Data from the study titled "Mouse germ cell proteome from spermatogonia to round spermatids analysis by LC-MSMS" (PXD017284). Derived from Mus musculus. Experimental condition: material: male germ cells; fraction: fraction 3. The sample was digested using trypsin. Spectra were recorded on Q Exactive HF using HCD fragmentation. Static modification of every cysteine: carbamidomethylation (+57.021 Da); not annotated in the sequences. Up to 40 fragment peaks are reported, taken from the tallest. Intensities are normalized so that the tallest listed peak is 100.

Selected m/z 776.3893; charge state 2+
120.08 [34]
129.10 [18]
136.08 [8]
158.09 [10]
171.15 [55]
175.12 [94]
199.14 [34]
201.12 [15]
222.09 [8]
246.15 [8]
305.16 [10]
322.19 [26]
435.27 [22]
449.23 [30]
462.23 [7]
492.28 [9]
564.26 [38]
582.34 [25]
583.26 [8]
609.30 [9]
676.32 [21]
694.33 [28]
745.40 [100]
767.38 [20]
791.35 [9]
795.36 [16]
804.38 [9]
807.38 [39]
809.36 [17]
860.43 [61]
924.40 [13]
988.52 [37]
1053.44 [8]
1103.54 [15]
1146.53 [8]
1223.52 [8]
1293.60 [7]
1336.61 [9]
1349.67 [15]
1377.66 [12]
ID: VVLDDKDYFLFR, carrying a sodium ion in place of a proton (+21.982 Da) at an undetermined site
Est. probability: 90%
Observed mass: 1550.764 Da
Ions assigned: y(5) = 745.40 | y(1) = 175.12 | y(6) = 860.43 | a(2) = 171.15 | b(7) = 807.38 | b(5) = 564.26 | y(7) = 988.52 | b(2) = 199.14 | immonium F = 120.08 | b(4) = 449.23 | y(2) = 322.19 | y(4) = 582.34 | y(3) = 435.27 | parent-H2O^2 = 767.38 | a(11) = 1349.67 | y(8) = 1103.54 | b(11) = 1377.66 | y(2)-NH3 = 305.16 | y(1)-NH3 = 158.09 | y(10)-NH3 = 1336.61 | immonium Y = 136.08